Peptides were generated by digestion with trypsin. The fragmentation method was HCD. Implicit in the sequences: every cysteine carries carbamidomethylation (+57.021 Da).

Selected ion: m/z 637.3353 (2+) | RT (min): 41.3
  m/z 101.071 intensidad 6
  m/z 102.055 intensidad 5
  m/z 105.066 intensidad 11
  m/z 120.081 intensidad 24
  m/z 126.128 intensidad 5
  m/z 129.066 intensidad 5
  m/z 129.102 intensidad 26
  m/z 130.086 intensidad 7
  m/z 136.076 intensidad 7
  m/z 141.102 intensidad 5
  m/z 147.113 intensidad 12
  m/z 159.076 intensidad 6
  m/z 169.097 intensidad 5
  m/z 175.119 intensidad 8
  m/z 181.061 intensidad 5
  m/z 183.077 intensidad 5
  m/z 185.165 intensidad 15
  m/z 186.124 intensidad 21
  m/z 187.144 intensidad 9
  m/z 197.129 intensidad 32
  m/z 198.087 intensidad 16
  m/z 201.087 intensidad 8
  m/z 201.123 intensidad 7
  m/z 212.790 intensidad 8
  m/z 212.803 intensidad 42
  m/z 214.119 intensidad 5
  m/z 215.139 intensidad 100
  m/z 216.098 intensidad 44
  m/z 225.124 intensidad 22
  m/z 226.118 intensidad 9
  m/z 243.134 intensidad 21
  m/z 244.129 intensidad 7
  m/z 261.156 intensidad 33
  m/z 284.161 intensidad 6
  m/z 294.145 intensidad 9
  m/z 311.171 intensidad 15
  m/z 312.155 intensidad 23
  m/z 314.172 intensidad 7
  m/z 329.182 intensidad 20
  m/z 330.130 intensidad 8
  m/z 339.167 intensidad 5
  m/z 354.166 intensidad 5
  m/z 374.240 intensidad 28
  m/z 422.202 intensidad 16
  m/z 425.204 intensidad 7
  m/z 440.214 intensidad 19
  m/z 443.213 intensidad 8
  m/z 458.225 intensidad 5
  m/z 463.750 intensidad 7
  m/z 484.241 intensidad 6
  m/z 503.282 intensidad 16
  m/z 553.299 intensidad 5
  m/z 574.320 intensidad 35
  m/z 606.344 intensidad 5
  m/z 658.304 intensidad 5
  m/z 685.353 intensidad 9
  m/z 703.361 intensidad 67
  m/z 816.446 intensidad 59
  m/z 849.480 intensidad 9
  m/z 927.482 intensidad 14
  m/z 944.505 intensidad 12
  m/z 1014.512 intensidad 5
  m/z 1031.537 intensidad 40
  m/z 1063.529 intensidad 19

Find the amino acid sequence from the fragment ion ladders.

A precursor at m/z 637.3353 with charge 2+ means a neutral mass of 1272.656 Da.

The y series is read from the C-terminus and starts from water plus a proton (19.018):
y1 147.113: +128.095 = K
y2 261.156: +114.043 = N
y3 374.240: +113.084 = L/I
y4 503.282: +129.042 = E
y5 574.320: +71.038 = A
y6 703.361: +129.041 = E
y7 816.446: +113.085 = L/I
y8 944.505: +128.059 = Q
y9 1031.537: +87.032 = S
Spacing between the final y ion and MH+: 242.13 = a gap consistent with E + L/I, or K + N

From a start of one proton (1.007), the b ions read from the N-terminal end:
b2 243.134: +242.127 = a gap consistent with E + L/I, or K + N
b4 458.225: +215.091 = a gap consistent with N + T, or Q + S

Putting the steps together: <gap 242.127>SQLEAELNK. This is not a full sequence. L stands for leucine or isoleucine, which have the same mass.

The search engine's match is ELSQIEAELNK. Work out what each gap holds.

EL accounts for the 242.127 gap (calc. 242.127).
Whole peptide: calculated 1272.656 Da, measured 1272.656.

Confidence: 0.99
Ion assignments: 101.071: imm. Q; 102.055: a1; 129.102: y1-H2O; 130.086: y1-NH3; 147.113: y1; 183.077: internal EA-H2O; 198.087: internal SQ-H2O; 201.087: internal EA; 201.123: internal LS; 215.139: a2; 216.098: internal SQ; 225.124: b2-H2O; 243.134: b2; 244.129: y2-NH3; 261.156: y2; 311.171: internal LSQ-H2O; 312.155: b3-H2O; 314.172: internal IEA; 329.182: internal LSQ; 330.130: internal EAE; 374.240: y3; 440.214: b4-H2O; 443.213: internal IEAE; 458.225: b4; 463.750: y8-H2O(2+); 503.282: y4; 553.299: b5-H2O; 574.320: y5; 685.353: y6-H2O; 703.361: y6; 816.446: y7; 927.482: y8-NH3; 944.505: y8; 1014.512: y9-NH3; 1031.537: y9